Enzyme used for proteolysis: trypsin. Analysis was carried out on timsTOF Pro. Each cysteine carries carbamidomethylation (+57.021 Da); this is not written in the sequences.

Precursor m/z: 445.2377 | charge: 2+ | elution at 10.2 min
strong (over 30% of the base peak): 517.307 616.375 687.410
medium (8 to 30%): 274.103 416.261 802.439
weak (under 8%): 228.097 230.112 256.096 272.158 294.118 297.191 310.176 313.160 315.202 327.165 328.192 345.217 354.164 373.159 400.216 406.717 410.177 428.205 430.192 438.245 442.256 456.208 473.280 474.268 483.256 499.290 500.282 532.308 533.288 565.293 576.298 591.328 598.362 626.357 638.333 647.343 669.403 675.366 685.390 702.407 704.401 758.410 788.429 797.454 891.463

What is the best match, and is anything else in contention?
- SDAVTAGLR (99%)

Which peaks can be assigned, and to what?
{"416.261": "y4", "517.307": "y5", "616.375": "y6", "687.410": "y7", "802.439": "y8", "274.103": "b3", "500.282": "y5-NH3", "598.362": "y6-H2O", "669.403": "y7-H2O", "456.208": "b5-H2O", "230.112": "int TAG", "272.158": "int AVT"}

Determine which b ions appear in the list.
b3.